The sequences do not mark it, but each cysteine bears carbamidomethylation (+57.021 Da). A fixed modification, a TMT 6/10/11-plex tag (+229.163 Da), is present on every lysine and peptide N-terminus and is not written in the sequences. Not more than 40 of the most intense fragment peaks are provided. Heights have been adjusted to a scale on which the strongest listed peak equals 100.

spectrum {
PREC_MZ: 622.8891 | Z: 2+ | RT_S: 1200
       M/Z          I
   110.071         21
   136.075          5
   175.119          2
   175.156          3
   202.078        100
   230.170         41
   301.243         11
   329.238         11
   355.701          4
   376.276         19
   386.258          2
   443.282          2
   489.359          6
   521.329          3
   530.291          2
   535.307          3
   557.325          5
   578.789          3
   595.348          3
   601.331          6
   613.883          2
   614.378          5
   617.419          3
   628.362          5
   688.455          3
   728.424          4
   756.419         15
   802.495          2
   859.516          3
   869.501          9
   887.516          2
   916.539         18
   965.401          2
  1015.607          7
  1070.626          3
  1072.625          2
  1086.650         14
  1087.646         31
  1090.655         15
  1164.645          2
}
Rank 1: VGGNAQIK
Estimated probability: 0.99
Chemical formula: C49[13C]8H99N13[15N]2O15
What each peak is: {"y1 +K": 376.276, "y2 +I": 489.359, "y3 +Q": 617.419, "y4 +A": 688.455, "y5 +N": 802.495, "y6 +G": 859.516, "y7 +G": 916.539, "b1 +V": 329.238, "b2 +G": 386.258, "b3 +G": 443.282, "b4 +N": 557.325, "b5 +A": 628.362, "b6 +Q": 756.419, "b7 +I": 869.501, "a1": 301.243, "a6": 728.424, "precursor-18^2": 613.883, "precursor-17^2": 614.378, "cleaved tag": 230.170}

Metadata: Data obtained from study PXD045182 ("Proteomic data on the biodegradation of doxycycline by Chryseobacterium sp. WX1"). The specimen is from Chryseobacterium sp. P567. Sample details: strain: WX1; material: cells; time: 24 h; medium: doxycycline degradation medium. The peptides come from proteins digested with trypsin. The peptide ions were fragmented by HCD; the mass spectrometer was Orbitrap Exploris 480.